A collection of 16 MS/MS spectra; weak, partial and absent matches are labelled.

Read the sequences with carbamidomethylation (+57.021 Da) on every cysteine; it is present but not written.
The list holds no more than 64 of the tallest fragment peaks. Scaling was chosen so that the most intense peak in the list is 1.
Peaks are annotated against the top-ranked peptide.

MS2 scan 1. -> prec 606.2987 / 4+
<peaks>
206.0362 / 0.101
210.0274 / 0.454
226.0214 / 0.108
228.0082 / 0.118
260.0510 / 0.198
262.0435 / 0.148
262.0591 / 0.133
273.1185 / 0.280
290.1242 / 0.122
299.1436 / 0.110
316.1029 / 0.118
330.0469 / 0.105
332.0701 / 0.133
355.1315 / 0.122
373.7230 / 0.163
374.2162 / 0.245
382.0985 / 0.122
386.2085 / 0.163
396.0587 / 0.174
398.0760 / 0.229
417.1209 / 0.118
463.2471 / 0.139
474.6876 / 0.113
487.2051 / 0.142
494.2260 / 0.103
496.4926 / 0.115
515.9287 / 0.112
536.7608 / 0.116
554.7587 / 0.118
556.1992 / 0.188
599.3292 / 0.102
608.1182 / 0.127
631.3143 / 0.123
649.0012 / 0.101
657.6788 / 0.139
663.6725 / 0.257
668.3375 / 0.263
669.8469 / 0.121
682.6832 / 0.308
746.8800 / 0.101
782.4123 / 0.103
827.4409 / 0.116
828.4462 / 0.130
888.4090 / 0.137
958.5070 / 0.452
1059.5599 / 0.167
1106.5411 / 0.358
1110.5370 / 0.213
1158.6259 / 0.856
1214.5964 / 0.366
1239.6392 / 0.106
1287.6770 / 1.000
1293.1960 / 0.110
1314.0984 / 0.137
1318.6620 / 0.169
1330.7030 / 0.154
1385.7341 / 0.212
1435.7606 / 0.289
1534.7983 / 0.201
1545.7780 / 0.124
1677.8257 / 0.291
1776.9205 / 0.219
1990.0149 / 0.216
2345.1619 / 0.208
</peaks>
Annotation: y11 1287.6770, y10 1158.6259, y8 958.5070, y18^3 682.6832, y17^3 663.6725, y15 1776.9205, y9 1059.5599, y6^2 373.7230, y16^3 631.3143
Possible identities: {"GSTMGPDKDFVEVTPDNISTRR": "strong, 90%"}

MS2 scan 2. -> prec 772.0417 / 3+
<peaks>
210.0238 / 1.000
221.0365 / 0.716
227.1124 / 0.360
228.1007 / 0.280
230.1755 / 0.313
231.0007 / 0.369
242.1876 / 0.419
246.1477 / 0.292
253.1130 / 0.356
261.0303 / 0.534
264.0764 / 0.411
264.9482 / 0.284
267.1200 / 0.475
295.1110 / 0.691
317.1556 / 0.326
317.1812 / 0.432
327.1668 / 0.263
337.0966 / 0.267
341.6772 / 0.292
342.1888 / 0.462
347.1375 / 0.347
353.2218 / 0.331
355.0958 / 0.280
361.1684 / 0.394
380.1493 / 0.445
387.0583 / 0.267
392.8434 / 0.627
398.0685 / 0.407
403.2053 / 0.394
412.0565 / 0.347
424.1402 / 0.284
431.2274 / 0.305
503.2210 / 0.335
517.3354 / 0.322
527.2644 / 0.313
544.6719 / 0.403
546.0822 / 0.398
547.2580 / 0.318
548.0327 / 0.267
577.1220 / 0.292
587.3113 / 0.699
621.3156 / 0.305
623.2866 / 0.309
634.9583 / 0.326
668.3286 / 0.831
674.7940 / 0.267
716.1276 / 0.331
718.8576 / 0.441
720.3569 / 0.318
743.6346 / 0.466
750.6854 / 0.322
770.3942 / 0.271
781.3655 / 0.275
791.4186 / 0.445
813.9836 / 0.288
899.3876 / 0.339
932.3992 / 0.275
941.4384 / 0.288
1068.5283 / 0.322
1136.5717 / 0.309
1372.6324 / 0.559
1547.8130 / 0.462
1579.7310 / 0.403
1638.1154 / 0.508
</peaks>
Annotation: b2 295.1110, a2 267.1200, y6-H2O 791.4186, y4 517.3354
Possible identities: {"MYNFDPAVENINPEYLEKK": "weak, 60%"}

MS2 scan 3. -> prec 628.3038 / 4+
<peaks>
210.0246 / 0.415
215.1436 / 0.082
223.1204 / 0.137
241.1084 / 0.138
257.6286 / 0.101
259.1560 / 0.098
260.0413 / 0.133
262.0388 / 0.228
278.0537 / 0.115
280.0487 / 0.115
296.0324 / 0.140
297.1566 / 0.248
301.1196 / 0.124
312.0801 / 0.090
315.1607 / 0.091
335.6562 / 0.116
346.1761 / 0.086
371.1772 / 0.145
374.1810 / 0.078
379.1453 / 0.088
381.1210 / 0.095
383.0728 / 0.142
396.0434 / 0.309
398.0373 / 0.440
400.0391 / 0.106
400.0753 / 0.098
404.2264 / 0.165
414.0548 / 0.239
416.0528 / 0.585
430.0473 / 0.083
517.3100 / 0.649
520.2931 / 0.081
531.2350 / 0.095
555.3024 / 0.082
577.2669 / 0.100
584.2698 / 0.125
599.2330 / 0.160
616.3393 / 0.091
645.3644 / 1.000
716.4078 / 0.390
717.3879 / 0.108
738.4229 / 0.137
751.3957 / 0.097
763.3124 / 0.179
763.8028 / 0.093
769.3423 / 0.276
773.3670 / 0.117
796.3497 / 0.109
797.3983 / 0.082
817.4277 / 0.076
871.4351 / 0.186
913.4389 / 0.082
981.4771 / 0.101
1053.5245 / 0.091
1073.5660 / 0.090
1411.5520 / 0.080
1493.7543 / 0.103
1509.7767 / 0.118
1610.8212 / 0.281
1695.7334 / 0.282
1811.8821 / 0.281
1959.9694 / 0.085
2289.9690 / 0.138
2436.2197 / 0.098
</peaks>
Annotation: y5 645.3644, y4 517.3100, y6 716.4078, b16 1695.7334, y15 1610.8212, b7 769.3423, y16^2 871.4351, y3 404.2264, y14 1509.7767, y4^2 259.1560, int YGC 381.1210, y10 1073.5660, int CFA 379.1453, y18 1959.9694, y15-NH3^2 797.3983
Possible identities: {"GIYGCFAMTELGHGSNVAQLQTR": "strong, 90%"}

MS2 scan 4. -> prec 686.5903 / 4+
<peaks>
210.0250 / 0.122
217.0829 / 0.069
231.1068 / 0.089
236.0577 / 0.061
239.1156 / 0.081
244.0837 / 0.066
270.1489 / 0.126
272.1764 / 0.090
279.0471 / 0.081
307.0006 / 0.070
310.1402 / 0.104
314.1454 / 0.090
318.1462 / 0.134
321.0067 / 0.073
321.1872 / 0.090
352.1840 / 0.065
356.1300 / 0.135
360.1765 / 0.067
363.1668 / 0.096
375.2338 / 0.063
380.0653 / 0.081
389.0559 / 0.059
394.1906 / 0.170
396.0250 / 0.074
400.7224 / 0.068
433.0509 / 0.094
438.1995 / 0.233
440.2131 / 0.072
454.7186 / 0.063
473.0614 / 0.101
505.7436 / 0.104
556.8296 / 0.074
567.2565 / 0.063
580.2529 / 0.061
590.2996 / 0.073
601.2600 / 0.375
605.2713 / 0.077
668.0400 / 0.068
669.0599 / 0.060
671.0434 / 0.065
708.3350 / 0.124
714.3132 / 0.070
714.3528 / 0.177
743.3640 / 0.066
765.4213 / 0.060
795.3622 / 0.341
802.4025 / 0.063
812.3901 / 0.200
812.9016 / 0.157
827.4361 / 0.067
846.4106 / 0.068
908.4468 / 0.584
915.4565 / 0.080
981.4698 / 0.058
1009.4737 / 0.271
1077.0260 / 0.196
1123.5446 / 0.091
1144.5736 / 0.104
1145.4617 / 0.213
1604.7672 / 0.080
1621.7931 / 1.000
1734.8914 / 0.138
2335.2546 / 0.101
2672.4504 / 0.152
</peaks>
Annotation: y13 1621.7931, y7 908.4468, int PPDQY 601.2600, y6 795.3622, b10 1009.4737, int PPDQ 438.1995, y11^2 714.3528, y14 1734.8914, y5 708.3350, int PPD 310.1402, int YAQ 363.1668, b4 314.1454, y13-NH3 1604.7672, b9 846.4106, y7^2 454.7186, y13-H2O^2 802.4025
Possible identities: {"GQGALGYAQYLPPDQYLISEEQFR": "strong, 90%"}

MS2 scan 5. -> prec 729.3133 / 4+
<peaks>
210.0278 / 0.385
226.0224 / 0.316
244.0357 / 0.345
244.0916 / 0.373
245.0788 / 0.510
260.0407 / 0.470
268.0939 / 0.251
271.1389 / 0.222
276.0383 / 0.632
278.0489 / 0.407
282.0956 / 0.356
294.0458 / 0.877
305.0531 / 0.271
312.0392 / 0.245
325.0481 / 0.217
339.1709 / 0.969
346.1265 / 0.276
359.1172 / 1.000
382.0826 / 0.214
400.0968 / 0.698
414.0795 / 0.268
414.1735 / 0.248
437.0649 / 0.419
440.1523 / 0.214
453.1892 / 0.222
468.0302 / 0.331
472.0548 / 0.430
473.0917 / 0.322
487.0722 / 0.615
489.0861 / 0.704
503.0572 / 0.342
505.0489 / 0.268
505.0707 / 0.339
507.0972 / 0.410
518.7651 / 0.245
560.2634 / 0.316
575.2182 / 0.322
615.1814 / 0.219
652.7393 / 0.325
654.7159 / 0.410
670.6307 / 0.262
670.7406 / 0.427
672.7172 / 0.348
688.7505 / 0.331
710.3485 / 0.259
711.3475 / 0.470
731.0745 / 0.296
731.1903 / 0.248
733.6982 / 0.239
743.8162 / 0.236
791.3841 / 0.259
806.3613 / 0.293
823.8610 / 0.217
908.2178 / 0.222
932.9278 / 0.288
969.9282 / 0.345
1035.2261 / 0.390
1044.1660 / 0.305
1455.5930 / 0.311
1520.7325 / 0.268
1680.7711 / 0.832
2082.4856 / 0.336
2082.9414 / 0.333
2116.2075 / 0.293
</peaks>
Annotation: b3 359.1172, y16 1680.7711, b2 245.0788, y18^2 969.9282, y6-H2O 560.2634, y8 806.3613
Possible identities: {"DENISSENSEENTSDKTLDNNAGSSEK": "weak, 60%"}

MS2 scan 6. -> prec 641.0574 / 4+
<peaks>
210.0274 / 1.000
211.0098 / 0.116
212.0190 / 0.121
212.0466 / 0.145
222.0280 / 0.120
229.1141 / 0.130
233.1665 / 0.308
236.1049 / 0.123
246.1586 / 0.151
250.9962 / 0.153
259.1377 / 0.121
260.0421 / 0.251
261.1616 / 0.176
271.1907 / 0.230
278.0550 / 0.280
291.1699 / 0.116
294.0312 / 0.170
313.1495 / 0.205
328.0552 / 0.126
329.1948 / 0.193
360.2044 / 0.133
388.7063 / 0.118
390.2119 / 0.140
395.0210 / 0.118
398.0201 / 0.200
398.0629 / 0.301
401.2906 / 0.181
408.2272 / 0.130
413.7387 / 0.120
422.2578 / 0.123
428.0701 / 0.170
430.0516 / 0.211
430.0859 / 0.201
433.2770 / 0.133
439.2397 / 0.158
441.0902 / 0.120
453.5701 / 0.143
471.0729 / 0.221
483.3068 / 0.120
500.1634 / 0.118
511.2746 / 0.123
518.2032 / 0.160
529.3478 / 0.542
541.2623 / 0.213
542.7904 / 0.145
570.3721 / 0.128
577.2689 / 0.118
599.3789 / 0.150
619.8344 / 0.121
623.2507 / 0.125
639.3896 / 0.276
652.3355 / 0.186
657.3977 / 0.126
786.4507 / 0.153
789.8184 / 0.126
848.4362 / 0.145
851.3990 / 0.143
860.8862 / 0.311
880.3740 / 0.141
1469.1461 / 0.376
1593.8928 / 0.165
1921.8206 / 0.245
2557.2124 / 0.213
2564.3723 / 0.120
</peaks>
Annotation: y4 529.3478, a2 233.1665, y10^2 652.3355, y3 401.2906, b2 261.1616, y5 657.3977, y6-NH3^2 413.7387
Possible identities: {"LFSEM[+15.9949]DEDFKPSFEWQQLIR": "strong, 85%"}

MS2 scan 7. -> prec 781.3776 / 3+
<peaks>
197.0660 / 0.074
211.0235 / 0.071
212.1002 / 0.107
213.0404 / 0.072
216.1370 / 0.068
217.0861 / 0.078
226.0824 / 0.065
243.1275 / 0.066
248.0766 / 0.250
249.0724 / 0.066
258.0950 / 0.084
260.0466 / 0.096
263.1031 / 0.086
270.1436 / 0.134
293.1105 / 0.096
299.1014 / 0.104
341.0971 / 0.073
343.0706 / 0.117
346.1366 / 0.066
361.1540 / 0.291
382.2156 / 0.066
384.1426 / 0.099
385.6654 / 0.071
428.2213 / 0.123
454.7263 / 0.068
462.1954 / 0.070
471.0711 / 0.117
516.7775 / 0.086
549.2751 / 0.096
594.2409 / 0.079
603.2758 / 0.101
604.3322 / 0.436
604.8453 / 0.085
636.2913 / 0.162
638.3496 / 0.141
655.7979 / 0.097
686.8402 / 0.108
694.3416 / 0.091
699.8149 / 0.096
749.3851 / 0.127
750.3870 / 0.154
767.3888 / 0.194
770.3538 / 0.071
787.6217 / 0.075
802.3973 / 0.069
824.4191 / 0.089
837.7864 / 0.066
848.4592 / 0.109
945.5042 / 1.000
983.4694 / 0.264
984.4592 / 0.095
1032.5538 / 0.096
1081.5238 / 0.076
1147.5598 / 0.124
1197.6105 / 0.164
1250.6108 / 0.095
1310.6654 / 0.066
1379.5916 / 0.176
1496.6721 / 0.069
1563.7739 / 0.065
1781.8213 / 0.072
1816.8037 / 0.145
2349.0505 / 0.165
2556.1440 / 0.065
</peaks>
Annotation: y8 945.5042, int SSW 361.1540, b7 767.3888, b13-H2O 1379.5916, y5 636.2913, b6 638.3496, y6 749.3851, y10 1147.5598, b4 428.2213, y7 848.4592, b12^2 655.7979, y9 1032.5538, y4 549.2751, b8 824.4191, y9^2 516.7775, b10 1081.5238, b2 216.1370
Possible identities: {"KSPDPIEGEQNDSPVLSSWEK": "very strong, 99%"}

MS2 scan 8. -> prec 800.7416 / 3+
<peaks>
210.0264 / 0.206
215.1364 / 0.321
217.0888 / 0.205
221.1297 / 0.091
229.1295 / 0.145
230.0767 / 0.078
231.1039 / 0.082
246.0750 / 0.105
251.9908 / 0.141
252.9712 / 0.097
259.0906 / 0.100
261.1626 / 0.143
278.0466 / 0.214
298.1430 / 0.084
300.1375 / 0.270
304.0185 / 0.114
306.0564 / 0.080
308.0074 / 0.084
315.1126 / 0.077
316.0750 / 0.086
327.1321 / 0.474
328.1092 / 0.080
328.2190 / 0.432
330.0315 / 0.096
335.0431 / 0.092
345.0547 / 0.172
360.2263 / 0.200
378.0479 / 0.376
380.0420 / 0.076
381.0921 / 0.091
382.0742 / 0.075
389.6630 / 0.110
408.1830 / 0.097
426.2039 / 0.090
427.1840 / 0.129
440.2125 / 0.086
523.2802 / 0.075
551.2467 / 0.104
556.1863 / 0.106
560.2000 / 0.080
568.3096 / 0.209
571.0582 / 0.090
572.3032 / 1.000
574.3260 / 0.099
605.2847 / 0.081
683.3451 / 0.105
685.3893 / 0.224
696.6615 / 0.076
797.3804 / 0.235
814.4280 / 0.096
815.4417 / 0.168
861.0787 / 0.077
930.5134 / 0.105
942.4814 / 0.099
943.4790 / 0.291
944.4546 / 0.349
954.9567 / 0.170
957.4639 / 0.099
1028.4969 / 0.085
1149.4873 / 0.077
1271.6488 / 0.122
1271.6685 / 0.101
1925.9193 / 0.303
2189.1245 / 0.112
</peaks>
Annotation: y5 572.3032, int PDN 327.1321, b3 328.2190, b2 215.1364, y16 1925.9193, y8 943.4790, y6 685.3893, int PKDNL 568.3096, y3 360.2263, b16-NH3^2 954.9567, b11 1271.6685, y7 814.4280, int LPDN 440.2125, y17-NH3^2 1028.4969, int DWEE 560.2000
Possible identities: {"TIIFPKDNLNDWEELPDNVK": "strong, 90%"}

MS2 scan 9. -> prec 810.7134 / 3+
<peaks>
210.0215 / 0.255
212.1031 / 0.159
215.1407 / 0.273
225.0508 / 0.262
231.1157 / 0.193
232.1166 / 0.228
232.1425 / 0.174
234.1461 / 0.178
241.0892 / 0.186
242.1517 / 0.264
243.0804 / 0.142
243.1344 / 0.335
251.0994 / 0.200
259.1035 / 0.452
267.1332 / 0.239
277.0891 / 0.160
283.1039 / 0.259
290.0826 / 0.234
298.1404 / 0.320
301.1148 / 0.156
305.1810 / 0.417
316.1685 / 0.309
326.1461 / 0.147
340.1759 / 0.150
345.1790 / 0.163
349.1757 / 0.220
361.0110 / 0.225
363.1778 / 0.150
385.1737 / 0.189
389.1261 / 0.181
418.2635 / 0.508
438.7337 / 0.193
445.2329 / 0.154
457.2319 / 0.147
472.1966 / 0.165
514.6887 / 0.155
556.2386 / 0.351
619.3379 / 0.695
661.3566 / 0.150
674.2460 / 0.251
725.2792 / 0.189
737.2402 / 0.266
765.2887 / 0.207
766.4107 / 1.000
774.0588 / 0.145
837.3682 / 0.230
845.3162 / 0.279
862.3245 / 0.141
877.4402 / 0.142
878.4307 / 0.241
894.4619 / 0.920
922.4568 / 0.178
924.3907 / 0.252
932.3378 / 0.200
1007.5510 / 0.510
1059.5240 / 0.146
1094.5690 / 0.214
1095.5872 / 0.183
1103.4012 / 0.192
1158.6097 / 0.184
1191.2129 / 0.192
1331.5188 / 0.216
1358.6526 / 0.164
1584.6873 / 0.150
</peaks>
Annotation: b2 243.1344, a2 215.1407, y8 924.3907, y7 837.3682, y3 349.1757, y2 234.1461
Possible identities: {"ELLTLSEKGDAADYSLEMDDSK": "weak, 60%"}

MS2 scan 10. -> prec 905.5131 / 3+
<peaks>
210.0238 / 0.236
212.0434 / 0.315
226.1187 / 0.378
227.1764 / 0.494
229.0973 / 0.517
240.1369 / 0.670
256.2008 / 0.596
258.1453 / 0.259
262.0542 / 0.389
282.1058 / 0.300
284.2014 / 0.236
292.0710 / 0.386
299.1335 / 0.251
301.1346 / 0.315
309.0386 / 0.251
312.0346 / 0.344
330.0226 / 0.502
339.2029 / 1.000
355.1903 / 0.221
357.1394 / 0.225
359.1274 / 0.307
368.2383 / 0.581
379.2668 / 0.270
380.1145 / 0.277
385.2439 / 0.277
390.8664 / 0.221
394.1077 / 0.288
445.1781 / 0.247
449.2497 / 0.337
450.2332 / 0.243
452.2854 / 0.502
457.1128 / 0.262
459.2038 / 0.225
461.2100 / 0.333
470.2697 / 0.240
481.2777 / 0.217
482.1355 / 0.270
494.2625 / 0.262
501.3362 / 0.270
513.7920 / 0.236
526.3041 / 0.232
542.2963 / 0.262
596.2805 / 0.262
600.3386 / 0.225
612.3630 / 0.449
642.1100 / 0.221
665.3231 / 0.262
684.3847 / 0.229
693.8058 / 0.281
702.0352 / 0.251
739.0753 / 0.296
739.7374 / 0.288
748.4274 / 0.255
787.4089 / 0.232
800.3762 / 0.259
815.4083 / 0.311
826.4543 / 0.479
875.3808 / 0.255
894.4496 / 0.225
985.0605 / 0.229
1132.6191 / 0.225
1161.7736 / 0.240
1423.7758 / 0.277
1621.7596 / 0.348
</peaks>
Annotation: b2 227.1764, y13^2 826.4543, b6 612.3630, b4 385.2439, y11 1423.7758
Possible identities: {"LIASVQPQLLPMLVEPKPWVNWR": "weak, 60%"}

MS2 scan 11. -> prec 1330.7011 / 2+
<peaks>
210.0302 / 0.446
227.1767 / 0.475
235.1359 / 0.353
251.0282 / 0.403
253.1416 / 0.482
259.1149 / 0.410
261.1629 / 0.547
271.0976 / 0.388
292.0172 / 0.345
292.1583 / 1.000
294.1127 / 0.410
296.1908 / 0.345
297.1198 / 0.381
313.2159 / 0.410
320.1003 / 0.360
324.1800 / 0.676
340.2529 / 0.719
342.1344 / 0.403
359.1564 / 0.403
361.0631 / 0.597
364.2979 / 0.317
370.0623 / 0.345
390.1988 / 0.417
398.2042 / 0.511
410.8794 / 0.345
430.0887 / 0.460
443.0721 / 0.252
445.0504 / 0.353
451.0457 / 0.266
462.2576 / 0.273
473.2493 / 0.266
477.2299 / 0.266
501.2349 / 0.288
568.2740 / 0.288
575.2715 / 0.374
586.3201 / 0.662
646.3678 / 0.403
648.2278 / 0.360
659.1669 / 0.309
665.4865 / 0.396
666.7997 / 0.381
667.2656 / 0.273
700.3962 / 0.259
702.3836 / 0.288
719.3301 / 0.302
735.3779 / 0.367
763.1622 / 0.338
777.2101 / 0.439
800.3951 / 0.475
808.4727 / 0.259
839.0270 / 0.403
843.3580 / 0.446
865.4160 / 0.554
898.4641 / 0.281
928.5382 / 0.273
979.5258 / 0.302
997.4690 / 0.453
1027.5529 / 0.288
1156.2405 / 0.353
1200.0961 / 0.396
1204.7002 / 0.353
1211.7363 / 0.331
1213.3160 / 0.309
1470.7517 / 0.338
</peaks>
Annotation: b3 340.2529, y8 865.4160, b2 227.1767, y3 390.1988, y4 477.2299
Possible identities: {"LLLSGNTTLQTQINNAIMGSLSNEK": "weak, 60%"}

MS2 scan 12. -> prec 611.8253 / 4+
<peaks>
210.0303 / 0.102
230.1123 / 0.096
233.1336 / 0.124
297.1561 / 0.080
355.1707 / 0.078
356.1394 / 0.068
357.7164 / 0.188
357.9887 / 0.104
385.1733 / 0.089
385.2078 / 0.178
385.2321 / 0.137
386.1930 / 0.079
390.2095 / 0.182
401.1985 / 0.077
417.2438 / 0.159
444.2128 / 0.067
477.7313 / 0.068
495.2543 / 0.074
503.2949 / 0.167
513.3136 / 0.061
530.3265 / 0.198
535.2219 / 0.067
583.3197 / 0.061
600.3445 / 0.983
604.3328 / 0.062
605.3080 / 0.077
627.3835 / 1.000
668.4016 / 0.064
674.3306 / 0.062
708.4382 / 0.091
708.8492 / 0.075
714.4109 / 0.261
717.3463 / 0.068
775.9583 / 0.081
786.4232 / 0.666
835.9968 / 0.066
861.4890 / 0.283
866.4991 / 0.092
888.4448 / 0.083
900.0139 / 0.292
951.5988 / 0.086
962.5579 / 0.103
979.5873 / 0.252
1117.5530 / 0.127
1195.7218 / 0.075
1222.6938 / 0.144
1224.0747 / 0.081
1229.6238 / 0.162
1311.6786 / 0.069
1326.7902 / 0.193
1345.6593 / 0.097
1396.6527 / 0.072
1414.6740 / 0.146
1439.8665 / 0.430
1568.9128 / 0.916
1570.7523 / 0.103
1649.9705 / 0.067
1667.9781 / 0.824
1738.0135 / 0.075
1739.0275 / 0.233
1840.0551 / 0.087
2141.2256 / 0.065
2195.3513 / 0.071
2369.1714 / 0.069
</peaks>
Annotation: y5 600.3445, y6 786.4232, y3 390.2095, y6-NH3^2 385.2078, y4 503.2949, b12-H2O 1414.6740, b9 1117.5530, b11 1345.6593, b7 888.4448, b8^2 495.2543, int QIDS 444.2128, y5-NH3 583.3197
Possible identities: {"KPLCFNQTQIDSLIWPIQSR": "strong, 90%"}

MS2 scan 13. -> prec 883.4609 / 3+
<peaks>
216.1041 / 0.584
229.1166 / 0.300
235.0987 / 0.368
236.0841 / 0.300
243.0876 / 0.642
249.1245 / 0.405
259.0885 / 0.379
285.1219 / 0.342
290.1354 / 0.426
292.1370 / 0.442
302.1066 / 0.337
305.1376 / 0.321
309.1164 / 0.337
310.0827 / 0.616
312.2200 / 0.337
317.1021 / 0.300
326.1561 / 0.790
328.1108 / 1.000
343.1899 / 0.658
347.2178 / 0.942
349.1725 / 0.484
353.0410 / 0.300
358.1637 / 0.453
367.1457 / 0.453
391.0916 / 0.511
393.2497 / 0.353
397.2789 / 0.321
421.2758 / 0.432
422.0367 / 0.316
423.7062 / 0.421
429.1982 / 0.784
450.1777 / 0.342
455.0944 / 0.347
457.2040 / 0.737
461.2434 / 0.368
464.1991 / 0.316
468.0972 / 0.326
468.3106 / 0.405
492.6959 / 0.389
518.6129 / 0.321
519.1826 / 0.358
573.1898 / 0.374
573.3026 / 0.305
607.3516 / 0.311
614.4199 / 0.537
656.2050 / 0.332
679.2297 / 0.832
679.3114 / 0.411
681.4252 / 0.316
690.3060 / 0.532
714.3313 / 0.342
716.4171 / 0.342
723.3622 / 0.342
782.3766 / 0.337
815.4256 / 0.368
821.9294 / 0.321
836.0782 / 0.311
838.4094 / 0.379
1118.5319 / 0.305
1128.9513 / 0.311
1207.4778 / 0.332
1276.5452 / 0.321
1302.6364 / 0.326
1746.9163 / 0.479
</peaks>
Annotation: b4 429.1982, y6 614.4199, y16 1746.9163, b3 358.1637, y8^2 421.2758, b2 229.1166
Possible identities: {"IDEAVAFGVPDDMYGQVVQAAIVLK": "strong, 90%"}

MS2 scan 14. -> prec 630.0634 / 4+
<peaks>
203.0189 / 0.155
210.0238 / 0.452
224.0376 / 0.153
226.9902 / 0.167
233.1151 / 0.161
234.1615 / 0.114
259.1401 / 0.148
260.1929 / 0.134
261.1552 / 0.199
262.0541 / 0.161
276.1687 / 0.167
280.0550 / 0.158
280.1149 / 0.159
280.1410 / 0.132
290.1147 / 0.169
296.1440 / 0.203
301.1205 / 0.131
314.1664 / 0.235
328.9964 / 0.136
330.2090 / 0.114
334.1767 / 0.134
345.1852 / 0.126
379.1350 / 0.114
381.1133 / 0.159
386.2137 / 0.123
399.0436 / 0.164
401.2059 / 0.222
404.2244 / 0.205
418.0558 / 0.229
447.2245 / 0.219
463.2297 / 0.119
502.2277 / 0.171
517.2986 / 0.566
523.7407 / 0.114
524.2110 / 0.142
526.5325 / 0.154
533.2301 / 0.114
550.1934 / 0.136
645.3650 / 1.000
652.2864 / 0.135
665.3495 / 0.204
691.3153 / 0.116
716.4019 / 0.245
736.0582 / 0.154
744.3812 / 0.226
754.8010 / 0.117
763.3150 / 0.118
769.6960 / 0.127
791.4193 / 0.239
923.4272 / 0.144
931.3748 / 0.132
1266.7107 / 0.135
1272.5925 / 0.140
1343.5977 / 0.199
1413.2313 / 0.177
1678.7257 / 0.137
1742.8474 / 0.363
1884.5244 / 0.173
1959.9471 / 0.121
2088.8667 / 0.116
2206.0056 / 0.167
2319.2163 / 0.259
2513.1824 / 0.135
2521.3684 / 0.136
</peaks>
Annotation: b6 645.3650, y2 261.1552, y18 2206.0056
Possible identities: {"LVVFDADKDKFWEYEGNSINK": "weak, 60%"}

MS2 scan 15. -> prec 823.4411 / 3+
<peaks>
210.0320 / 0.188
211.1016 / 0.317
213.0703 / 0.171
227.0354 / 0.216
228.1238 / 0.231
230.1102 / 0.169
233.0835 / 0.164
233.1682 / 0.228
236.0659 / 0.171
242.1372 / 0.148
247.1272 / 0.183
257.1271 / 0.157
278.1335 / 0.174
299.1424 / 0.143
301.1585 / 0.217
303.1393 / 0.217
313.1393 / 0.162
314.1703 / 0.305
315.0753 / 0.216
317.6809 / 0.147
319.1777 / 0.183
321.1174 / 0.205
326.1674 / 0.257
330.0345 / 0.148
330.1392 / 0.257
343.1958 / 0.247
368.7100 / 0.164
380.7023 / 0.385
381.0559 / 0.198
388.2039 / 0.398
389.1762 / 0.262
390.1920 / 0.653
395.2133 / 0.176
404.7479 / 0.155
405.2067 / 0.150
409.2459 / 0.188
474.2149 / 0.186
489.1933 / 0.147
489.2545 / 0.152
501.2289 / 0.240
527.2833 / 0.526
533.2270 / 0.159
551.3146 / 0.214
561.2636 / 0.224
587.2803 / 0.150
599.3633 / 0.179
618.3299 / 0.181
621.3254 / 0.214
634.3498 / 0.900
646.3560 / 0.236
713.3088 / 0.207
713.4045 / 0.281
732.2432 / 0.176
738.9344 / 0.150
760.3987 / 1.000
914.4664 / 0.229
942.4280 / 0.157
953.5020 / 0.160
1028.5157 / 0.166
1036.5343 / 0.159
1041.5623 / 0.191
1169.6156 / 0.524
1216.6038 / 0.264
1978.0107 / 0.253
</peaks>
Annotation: b6 760.3987, y9 1169.6156, b6^2 380.7023, b5 646.3560, y4 551.3146, y8 1041.5623, b8-NH3 953.5020
Possible identities: {"KFQEINPLDTIQETFIQYLK": "strong, 90%"}

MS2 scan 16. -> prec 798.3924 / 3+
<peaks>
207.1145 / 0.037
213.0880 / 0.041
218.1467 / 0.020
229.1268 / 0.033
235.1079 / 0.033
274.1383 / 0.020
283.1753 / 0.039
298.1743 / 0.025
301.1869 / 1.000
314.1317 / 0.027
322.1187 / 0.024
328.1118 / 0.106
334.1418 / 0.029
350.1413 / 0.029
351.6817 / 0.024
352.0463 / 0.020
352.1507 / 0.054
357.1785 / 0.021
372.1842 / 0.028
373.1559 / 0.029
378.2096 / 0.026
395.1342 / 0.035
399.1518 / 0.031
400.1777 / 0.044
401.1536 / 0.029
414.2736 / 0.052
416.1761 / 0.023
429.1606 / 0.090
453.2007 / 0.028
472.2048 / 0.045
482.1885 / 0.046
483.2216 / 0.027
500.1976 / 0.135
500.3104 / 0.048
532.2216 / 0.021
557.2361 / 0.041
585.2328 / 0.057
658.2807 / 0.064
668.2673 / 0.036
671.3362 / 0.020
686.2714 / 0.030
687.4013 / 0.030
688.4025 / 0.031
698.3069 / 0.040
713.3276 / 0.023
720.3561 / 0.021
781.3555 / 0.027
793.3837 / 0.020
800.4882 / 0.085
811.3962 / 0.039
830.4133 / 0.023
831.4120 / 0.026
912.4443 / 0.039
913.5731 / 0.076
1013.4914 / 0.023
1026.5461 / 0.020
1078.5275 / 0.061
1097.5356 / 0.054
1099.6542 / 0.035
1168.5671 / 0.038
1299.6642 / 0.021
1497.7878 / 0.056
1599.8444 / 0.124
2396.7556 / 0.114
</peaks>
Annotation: y14 1599.8444, a2 207.1145, b3 395.1342, b2 235.1079, y20^3 720.3561, y2 218.1467
Possible identities: {"SFCAGGDVATVAIFNFNKEFAK": "weak, 60%"}

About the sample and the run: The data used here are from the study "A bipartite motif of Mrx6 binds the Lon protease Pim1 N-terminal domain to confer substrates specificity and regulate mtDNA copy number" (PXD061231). Organism(s): Saccharomyces cerevisiae. Protein cleavage by trypsin. Instrument for these spectra: impact II. The peak lists were processed by MaxQuant, which moves fragments of known charge to their 1+ m/z.